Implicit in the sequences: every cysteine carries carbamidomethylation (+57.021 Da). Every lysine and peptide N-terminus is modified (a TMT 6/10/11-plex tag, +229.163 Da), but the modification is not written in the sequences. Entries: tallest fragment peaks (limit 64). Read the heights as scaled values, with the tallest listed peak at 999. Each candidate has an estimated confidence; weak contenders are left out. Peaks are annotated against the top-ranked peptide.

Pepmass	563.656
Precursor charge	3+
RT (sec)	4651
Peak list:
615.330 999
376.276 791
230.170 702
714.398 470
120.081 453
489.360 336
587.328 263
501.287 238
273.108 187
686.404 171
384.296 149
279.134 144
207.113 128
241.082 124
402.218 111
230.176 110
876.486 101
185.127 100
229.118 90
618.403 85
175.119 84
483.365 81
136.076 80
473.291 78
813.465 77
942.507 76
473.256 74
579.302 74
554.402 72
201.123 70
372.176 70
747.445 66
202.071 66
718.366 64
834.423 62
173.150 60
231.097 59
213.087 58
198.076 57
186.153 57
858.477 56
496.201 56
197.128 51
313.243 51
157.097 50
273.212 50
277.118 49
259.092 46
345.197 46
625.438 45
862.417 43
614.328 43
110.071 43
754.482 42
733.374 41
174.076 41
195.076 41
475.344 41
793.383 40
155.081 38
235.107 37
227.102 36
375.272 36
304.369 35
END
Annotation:
157.097  int. GV
201.123  int. VE-CO
229.118  int. VE
230.170  intact tag
231.097  int. EE-CO
241.082  int. EE-H2O
259.092  int. EE
345.197  b1
372.176  int. EEI
376.276  y1
402.218  b2
473.291  a3
489.360  y2
501.287  b3
615.330  b4
618.403  y3
686.404  a5
714.398  b5
747.445  y4
813.465  b6
858.477  y5-H2O
876.486  y5
942.507  b7
Proposed sequence: DGVNVVEEEIK (99%)
Modified residues: only the fixed ones; Molecular formula: C68[13C]8H127N15[15N]2O25; Bonds covered: 10 of 10; Source protein: BMP-2-inducible protein kinase (BMP2K, Q9NSY1); Location: 212-222; Taxon: Homo sapiens; Neutral mass: 1687.946 Da; Order taken from the database: none

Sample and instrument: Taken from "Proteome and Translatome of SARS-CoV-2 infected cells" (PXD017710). Sample: Homo sapiens. Sample conditions: run type: fraction series; material: cells; fraction: 1. Enzymatic digestion was performed using trypsin. Run on Q Exactive HF, fragmented with HCD.